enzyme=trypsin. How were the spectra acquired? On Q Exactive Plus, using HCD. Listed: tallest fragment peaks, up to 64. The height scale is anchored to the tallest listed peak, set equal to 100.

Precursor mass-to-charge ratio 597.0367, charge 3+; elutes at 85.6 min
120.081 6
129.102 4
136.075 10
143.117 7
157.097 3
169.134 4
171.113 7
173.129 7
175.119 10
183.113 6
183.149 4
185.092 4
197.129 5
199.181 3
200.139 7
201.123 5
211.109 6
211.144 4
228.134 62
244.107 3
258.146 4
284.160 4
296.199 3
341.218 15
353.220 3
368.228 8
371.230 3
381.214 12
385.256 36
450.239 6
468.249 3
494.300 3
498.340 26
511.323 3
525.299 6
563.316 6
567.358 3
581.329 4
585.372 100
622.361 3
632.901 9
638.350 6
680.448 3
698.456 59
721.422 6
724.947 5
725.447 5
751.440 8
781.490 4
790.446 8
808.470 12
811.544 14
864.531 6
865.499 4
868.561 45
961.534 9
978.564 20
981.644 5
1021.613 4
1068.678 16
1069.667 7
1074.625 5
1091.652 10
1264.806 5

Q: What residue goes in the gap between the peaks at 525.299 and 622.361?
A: Gap 97.062: proline (P), residue mass 97.053.

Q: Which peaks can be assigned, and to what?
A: y1 +R = 175.119, y3 +PL = 385.256, y4 +L = 498.340, y5 +S = 585.372, y6 +L = 698.456, y7 +L = 811.544, y8 +G = 868.561, y9 +L = 981.644, y10 +S = 1068.678, y12 +PV = 1264.806, y12²⁺ = 632.901, y14²⁺ +PS = 724.947, y15²⁺ +L = 781.490, b2 +LN = 228.134, b3 +L = 341.218, b5 +PS = 525.299, b6 +P = 622.361, b7 +V = 721.422, b10 +SLG = 978.564, b11 +L = 1091.652, y3-NH3 = 368.228, y5-H2O = 567.358, y6-H2O = 680.448, b2-NH3 = 211.109, b8-H2O = 790.446, b10-NH3 = 961.534, b11-NH3 = 1074.625, a2 = 200.139, int LG-CO = 143.117, int PS-CO = 157.097, int PV-CO = 169.134, int LG = 171.113, int SL-CO = 173.129, int SL-H2O = 183.113, int LP-CO = 183.149, int PS = 185.092, int PV = 197.129, int SL = 201.123, int LP = 211.144, int SLG = 258.146, int SPV = 284.160, int SLGL = 371.230, int PSPV = 381.214, int PSPVS = 468.249, int PSPVSL = 581.329, y14²⁺ M+1 = 725.447

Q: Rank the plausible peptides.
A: LNLPSPVSLGLLSLPLR
Reliability: very strong, 99%

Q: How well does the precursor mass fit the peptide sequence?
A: Against the calculated m/z of 597.0364, the error is +0.5 ppm.

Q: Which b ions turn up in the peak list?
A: b2, b3, b5, b6, b7, b10 and b11.

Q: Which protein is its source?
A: Josephin-2 (JOSD2, Q8TAC2), residues 106 to 122.

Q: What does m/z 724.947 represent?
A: Peak at m/z 724.947, assigned y14²⁺: the last 14 residues (PSPVSLGLLSLPLR), charge 2+.